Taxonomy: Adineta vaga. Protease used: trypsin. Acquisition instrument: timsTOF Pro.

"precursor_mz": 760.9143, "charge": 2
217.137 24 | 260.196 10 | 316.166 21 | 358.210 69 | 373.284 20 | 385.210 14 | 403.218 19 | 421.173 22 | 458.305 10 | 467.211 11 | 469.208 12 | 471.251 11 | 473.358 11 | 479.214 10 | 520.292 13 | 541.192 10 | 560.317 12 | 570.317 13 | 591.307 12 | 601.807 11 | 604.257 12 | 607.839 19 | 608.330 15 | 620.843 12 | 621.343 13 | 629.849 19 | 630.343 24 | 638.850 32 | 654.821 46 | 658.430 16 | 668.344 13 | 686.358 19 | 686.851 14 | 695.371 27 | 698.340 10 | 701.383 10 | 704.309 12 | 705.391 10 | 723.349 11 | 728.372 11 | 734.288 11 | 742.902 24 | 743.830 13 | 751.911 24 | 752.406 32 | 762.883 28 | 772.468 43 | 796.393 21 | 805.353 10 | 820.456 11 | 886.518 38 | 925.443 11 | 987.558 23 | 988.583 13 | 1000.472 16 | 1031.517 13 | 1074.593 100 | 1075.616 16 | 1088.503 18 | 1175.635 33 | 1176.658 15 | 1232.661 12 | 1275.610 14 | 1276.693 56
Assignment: LMTTSTNNWVLIK
Estimated confidence: almost certain, 99%
Mods: none; Monoisotopic mass: 1519.8069 Da; Share of listed intensity explained: 42%; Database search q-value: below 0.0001; Observed mass: 1519.814 Da
Fragment assignments:
a2: 217.137
y2: 260.196
y3: 373.284
int MTTS: 421.173
y11-H2O++: 629.849
y11-NH3++: 630.343
y11++: 638.850
y5: 658.430
y12-H2O++: 695.371
parent-H2O++: 751.911
parent-NH3++: 752.406
y6: 772.468
y7: 886.518
y8: 987.558
y9: 1074.593
y10: 1175.635
y11: 1276.693
Likely also present: FVSVYEQFYPGGK [z=2] - y4 358.210, y6 668.344, y8 925.443, b8 1000.472, y9 1088.503